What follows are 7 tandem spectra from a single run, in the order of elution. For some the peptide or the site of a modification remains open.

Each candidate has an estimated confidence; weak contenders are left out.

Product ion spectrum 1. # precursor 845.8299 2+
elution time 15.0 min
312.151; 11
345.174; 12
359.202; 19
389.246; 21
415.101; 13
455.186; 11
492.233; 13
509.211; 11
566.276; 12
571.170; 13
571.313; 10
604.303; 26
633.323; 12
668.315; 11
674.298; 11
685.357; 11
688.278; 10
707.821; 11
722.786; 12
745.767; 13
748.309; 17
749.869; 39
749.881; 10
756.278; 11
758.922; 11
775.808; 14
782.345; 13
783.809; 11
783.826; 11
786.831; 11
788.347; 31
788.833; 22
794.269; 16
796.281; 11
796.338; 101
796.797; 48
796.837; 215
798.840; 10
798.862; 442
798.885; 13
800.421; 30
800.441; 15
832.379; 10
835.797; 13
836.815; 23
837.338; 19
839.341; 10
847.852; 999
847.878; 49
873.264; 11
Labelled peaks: 345.174 y3-H2O; 492.233 y4; 571.313 b5; 668.315 b6-H2O; 796.338 precursor-H3PO4 2+; 796.837 precursor-H3PO4 2+ M+1; 836.815 precursor-NH3 2+
Best candidate: VKLDDDS[Phospho]DDDEESK via the M+1 peak [55%] or VKLDDDSDDDEES[Phospho]K via the M+1 peak [5%]
Positional isomers that this scan does not fully resolve.

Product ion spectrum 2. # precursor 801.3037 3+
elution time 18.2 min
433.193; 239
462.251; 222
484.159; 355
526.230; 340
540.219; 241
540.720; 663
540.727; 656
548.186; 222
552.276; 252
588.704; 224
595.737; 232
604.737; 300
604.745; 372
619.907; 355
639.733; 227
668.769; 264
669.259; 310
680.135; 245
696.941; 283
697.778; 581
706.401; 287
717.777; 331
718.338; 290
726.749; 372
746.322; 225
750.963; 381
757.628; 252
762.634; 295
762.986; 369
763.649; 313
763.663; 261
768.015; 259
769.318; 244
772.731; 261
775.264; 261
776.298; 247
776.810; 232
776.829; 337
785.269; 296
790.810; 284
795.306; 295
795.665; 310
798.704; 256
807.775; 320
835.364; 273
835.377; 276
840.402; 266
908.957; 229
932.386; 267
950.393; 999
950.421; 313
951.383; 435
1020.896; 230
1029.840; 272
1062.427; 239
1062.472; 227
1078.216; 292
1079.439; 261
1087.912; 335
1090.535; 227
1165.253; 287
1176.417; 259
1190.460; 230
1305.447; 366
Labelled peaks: 540.219 y9 2+; 595.737 y10-H2O 2+; 604.737 y10 2+; 669.259 y11 2+; 795.306 precursor-H2O 3+; 835.364 y7; 1062.427 y9-NH3; 1079.439 y9; 1087.912 y18 2+; 1176.417 b11-H2O; 1190.460 y10-H2O
Best candidate: LGGDEDGYEEEEDENSRQSED [50%]

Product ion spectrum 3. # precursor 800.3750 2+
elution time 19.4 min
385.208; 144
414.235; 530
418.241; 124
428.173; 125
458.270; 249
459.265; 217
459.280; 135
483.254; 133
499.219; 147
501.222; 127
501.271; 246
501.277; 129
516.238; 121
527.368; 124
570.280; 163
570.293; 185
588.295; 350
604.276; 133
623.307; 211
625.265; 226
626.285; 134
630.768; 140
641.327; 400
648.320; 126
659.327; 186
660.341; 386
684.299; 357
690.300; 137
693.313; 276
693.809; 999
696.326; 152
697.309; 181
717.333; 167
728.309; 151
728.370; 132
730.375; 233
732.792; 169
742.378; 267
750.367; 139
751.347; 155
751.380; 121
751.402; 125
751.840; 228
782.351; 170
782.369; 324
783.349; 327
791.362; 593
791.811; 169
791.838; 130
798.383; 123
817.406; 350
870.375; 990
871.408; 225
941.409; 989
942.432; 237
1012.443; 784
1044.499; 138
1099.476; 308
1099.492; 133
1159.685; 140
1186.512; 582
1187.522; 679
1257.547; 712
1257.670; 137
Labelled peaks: 414.235 b4; 458.270 y4; 483.254 b5-H2O; 501.271 b5; 570.293 b6-H2O; 588.295 b6; 625.265 y5; 641.327 b7-H2O; 659.327 b7; 684.299 y14-H2O 2+; 693.313 y14 2+; 730.375 b8; 751.380 precursor-H3PO4 2+; 783.349 y7; 791.362 precursor-H2O 2+; 817.406 b9; 870.375 y8; 941.409 y9; 1012.443 y10; 1044.499 b12-H3PO4; 1099.476 y11; 1186.512 y12; 1187.522 y12 M+1; 1257.547 y13
Best candidate: TLQASSAASSAS[Phospho]PVSR [95%]
Backbone bonds with an ion: 10 of 15 | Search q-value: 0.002 | Protein's organism: Homo sapiens | Peptide ends: one end was not made by the enzyme | Order not shown by the fragments: T1-L2, S10-A11, P13-R16

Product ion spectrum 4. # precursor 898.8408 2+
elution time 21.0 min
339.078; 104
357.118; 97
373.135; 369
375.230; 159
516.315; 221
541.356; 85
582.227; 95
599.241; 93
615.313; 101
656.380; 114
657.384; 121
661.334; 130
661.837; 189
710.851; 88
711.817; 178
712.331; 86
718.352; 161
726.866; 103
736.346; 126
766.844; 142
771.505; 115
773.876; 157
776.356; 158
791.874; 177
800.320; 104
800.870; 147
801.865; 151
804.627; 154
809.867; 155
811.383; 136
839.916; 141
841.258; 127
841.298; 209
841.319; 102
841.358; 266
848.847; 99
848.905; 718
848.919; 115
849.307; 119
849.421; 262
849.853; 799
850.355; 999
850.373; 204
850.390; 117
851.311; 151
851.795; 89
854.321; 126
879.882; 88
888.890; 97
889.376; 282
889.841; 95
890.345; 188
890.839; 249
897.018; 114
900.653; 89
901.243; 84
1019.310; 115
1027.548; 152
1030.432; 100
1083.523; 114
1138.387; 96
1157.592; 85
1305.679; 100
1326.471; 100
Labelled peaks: 841.319 y17 2+; 841.358 y7; 849.853 precursor-H3PO4 2+; 850.355 precursor-H3PO4 2+ M+1; 889.841 precursor-H2O 2+; 890.345 precursor-H2O 2+ M+1; 890.839 precursor-H2O 2+ M+2
Best candidate: DGVGGSGAMGS[Phospho]MDEAGYR [15%] or MAEC[Carbamidomethyl]GASGSGS[Phospho]SGDSLDK via the M+1 peak [10%] or MAEC[Carbamidomethyl]GASGSGSS[Phospho]GDSLDK via the M+1 peak [10%] or MAEC[Carbamidomethyl]GASGSGSSGDS[Phospho]LDK via the M+1 peak [10%]

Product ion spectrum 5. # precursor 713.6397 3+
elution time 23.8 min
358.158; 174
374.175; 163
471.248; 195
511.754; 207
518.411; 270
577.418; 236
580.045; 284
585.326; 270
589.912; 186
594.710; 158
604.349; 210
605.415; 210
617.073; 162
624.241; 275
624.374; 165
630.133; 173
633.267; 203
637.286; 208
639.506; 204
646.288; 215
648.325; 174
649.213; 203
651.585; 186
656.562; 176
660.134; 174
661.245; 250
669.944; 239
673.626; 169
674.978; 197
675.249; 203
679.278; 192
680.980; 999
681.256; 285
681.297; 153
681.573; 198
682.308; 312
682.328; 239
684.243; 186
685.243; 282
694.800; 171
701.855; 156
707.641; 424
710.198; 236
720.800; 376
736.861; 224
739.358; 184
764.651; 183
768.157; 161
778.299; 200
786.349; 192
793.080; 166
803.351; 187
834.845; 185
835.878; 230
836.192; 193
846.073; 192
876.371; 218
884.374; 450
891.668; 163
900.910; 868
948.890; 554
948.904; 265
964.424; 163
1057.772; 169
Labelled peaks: 471.248 b4; 680.980 precursor-H3PO4 3+; 694.800 y12 2+; 707.641 precursor-H2O 3+; 778.299 y13 2+; 834.845 y14 2+; 884.374 y15 2+; 948.890 y16 2+; 964.424 y17-H3PO4 2+
Best candidate: IEEVLS[Phospho]PEGS[Phospho]PSKS[Phospho]PSKK [15%] or IEEVLS[Phospho]PEGSPSKS[Phospho]PS[Phospho]KK [5%] or IEEVLS[Phospho]PEGSPS[Phospho]KS[Phospho]PSKK [5%]
Positional isomers that this scan does not fully resolve.

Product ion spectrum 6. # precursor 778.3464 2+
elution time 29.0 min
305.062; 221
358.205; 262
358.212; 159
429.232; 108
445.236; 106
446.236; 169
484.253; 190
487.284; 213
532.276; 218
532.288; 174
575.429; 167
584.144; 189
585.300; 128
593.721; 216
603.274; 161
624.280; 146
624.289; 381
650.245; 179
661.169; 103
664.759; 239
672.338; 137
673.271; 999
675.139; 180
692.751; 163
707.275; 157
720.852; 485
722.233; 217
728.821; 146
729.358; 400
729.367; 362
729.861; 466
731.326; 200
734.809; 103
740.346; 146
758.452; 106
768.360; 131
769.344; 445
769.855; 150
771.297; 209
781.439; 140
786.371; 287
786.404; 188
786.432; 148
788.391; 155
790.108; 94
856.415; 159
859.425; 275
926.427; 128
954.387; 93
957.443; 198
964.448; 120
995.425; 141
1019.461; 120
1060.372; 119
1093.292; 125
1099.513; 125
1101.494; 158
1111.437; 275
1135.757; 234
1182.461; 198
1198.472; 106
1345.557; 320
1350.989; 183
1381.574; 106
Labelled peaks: 358.212 b3; 446.236 y4; 532.276 b5; 585.300 b6-H2O; 624.289 y12-H3PO4 2+; 664.759 y12-NH3 2+; 672.338 b7-H3PO4; 673.271 y12 2+; 729.358 precursor-H3PO4 2+; 729.861 precursor-H3PO4 2+ M+1; 768.360 y7-H2O; 769.344 precursor-H2O 2+; 786.371 y7; 926.427 y9-H3PO4; 995.425 b9; 1099.513 b11-H3PO4; 1111.437 y10; 1198.472 y11; 1345.557 y12; 1381.574 b13
Best candidate: PLFSSAS[Phospho]PQDSSPR [99%]
Backbone bonds with an ion: 8 of 13 | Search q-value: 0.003 | Protein's organism: Homo sapiens | Order not shown by the fragments: P1-L2, A6-S7, P8-Q9, S11-P13

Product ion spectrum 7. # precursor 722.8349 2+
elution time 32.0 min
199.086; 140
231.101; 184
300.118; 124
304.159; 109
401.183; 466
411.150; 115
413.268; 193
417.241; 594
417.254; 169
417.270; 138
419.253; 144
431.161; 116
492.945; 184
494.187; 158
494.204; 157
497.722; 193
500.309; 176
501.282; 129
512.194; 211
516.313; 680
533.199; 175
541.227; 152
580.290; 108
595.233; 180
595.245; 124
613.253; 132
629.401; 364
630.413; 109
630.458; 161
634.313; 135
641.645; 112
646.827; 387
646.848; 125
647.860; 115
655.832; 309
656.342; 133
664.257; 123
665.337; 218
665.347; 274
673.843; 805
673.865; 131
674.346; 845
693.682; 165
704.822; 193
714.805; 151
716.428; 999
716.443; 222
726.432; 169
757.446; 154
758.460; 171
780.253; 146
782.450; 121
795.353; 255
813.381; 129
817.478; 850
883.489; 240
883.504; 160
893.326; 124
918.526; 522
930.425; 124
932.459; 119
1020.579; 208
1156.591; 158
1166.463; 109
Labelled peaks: 304.159 y2; 417.241 y3; 501.282 y9-H2O 2+; 516.313 y4; 629.401 y5; 673.843 precursor-H3PO4 2+; 674.346 precursor-H3PO4 2+ M+1; 716.428 y6; 817.478 y7; 918.526 y8; 930.425 b9-H3PO4
Best candidate: ES[Phospho]ETTTSLVLER [55%] or ESET[Phospho]TTSLVLER [40%]
Positional isomers that this scan does not fully resolve.
Protein's organism: Homo sapiens

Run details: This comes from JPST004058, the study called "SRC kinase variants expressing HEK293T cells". The sample is from Homo sapiens. Peptides were produced with trypsin as the protease.